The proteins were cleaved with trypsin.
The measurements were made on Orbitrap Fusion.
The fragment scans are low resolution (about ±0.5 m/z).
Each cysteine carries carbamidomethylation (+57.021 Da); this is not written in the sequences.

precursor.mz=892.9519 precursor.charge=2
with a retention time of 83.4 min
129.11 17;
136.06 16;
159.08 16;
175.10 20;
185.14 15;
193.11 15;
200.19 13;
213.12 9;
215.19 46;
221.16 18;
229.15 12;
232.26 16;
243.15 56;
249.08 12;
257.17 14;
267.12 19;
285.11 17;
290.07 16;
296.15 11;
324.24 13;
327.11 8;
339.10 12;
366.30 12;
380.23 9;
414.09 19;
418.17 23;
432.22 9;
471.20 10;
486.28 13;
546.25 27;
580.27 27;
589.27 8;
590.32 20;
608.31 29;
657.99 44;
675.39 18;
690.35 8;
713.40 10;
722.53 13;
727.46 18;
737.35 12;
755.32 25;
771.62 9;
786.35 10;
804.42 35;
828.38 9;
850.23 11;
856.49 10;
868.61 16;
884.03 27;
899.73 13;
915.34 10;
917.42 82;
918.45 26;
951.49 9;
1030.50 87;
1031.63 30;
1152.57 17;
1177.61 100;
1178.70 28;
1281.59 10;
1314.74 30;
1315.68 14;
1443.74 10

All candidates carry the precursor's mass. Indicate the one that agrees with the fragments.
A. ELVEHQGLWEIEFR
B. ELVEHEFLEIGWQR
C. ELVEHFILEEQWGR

Pick C, ELVEHFILEEQWGR.

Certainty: high
Peak annotations:
- 159.08: Imm-W
- 175.10: y1
- 215.19: a2
- 232.26: y2
- 243.15: b2
- 324.24: b3-H2O
- 418.17: y3
- 471.20: b4
- 546.25: y4
- 580.27: a5
- 589.27: y9++
- 590.32: b5-H2O
- 608.31: b5
- 657.99: y10++
- 675.39: y5
- 722.53: y11++
- 727.46: a6
- 737.35: b6-H2O
- 755.32: b6
- 786.35: y6-H2O
- 804.42: y6
- 828.38: y13++
- 884.03: precursor-H2O++
- 917.42: y7
- 918.45: y7 13C
- 1030.50: y8
- 1031.63: y8 13C
- 1177.61: y9
- 1178.70: y9 13C
- 1314.74: y10
- 1315.68: y10 13C
- 1443.74: y11